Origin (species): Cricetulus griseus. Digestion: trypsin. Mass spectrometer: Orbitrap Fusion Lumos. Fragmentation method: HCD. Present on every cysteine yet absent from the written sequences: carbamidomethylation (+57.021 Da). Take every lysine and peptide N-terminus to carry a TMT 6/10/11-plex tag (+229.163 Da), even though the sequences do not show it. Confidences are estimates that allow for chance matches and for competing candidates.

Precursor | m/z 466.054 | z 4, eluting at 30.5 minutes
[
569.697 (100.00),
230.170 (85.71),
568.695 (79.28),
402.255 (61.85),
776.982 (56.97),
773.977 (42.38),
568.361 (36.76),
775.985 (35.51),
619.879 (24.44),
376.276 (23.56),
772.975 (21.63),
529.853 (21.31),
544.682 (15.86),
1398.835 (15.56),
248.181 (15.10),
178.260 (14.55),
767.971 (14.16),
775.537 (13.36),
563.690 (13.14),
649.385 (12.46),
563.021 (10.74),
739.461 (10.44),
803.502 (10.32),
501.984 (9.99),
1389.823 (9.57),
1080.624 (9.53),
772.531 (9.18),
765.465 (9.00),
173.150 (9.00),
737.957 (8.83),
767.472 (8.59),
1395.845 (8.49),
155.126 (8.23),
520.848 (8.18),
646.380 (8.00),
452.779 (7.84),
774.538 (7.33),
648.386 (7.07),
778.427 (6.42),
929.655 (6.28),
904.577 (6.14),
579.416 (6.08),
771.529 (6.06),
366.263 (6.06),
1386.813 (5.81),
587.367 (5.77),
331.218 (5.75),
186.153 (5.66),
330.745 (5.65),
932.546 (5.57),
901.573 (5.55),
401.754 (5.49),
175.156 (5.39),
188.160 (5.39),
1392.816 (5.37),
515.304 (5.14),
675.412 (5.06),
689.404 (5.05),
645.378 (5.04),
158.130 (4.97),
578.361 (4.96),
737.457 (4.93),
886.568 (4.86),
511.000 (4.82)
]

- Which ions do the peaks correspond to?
  376.276 y1 +K; 929.655 y4 +PVK; 529.853 y5^2+ +E; 587.367 y6^2+ +D; 511.000 y7^3+ +K; 331.218 b1 +T; 803.502 b3 +KD; 402.255 b3^2+; 932.546 b4 +E; 515.304 b5^2+ +P; 520.848 y5-18^2+; 578.361 y6-18^2+; 230.170 tag ion

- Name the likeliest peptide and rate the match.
  TKDEPVKK
Chance of being right: 0.99
Competing matches: none

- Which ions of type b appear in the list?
  b1, b3, b4 and b5.

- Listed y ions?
  y1, y4, y5, y6 and y7.

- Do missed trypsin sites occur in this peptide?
  2 missed: after K2 and K7.

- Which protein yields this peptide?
  Ribosome quality control complex subunit NEMF (LOC100771080, A0A8C2MHG6), residues 914 to 921.